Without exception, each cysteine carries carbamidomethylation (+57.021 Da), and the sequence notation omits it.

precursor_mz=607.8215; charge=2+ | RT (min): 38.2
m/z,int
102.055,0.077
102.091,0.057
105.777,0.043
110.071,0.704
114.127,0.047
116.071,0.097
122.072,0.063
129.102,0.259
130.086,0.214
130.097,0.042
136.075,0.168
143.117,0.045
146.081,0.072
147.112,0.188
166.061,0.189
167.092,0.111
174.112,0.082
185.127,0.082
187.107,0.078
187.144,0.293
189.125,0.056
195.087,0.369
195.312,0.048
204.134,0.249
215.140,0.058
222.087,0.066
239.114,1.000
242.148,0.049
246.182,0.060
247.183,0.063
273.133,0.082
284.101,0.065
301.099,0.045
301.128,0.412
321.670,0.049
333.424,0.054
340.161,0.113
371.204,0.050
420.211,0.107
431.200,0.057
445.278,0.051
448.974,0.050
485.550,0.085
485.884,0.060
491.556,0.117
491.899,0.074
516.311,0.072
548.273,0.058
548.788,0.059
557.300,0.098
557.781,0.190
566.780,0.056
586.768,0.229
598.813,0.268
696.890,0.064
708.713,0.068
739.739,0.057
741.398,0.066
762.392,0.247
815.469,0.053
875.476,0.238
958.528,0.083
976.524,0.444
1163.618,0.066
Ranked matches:
1. THTITIQSEGK (99%)
Modified residues: none; Formula: C51H87N15O19; Explained intensity: 55%; Protein match: Chromodomain-helicase-DNA-binding protein 6 (CHD6, Q8TD26); Order not fixed by the main ion series: T5-I6, S8-E9
Peak annotations:
ion	m/z
y1+	147.112
y2+	204.134
y4+	420.211
y5+	548.273
y7+	762.392
y8+	875.476
y9+	976.524
y10++	557.300
b2+	239.114
b3+	340.161
y1-H2O+	129.102
y1-NH3+	130.086
y2-NH3+	187.107
y9-H2O+	958.528
y10-NH3++	548.788
p-H2O++	598.813
internal-TI-CO	187.144
internal-TI	215.140
internal-IQ	242.148
E immonium	102.055
H immonium	110.071

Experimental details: Organism(s): Homo sapiens. The sample: material: cultured cells; method: SILAC triplex (light, medium, heavy), Q Exactive HCD DDA; mixed cell types: embryonic stem cells, embryonic stem cell-derived MSC, bone marrow-derived MSC; extract: nuclear protein fraction; fraction: 7. Digestion protease: trypsin. Precursor fragmentation: HCD.